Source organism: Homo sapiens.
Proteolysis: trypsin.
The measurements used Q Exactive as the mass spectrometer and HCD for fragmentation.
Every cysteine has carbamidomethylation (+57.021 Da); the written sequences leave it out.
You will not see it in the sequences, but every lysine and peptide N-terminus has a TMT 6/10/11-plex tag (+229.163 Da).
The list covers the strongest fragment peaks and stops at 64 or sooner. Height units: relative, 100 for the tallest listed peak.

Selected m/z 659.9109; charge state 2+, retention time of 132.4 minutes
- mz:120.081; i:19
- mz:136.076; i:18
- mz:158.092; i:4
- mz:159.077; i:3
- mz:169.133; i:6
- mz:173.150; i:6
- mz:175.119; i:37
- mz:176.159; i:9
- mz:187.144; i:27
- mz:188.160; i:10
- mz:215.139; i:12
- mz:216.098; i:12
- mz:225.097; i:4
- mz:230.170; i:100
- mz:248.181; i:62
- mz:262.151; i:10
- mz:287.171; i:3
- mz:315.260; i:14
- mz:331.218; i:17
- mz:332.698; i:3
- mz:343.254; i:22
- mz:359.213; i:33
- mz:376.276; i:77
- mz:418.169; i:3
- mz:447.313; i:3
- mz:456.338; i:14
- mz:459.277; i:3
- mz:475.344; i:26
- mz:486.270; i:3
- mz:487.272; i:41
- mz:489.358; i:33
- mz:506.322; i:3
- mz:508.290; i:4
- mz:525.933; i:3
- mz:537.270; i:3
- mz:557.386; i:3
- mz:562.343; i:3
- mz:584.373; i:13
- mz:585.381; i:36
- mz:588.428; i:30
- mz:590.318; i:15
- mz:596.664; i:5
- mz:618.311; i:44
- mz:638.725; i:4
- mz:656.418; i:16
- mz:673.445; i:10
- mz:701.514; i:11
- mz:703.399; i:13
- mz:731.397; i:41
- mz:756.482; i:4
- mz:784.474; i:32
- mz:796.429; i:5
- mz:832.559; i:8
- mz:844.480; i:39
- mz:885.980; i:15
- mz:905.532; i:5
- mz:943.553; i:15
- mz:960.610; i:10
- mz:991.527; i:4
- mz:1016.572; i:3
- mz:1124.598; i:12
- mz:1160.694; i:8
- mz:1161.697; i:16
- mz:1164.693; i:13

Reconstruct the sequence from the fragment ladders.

The 2+ precursor ion, m/z 659.9109, has neutral mass 1317.807 Da.

y ions, from the C-terminus, starting at water plus a proton (19.018):
y1 376.276: +357.258 = K(+229.16)
y2 475.344: +99.068 = V
y3 588.428: +113.084 = L/I
y4 701.514: +113.086 = L/I
y5 832.559: +131.045 = M
y6 960.610: +128.051 = Q
Remainder from the last y ion to MH+: 358.20 = E with the terminal +229.16

b ions in order from the N-terminus, measured from a proton (1.007):
b1 359.213: +358.206 = E with the terminal +229.16
b2 487.272: +128.059 = Q
b3 618.311: +131.039 = M
b4 731.397: +113.086 = L/I
b5 844.480: +113.083 = L/I
b6 943.553: +99.073 = V
How far from the last b ion to MH+ minus water? 357.25 = K(+229.16)

The spectrum is assigned to EQMILVK, calculated mass 1317.810 Da. Caveat: nothing in these steps tells L from I.

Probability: 0.99
Peak annotations: 230.170 -> whole tag | 331.218 -> a1 | 359.213 -> b1 | 376.276 -> y1 | 459.277 -> a2 | 475.344 -> y2 | 487.272 -> b2 | 588.428 -> y3 | 590.318 -> a3 | 618.311 -> b3 | 701.514 -> y4 | 703.399 -> a4 | 731.397 -> b4 | 832.559 -> y5 | 844.480 -> b5 | 943.553 -> b6 | 960.610 -> y6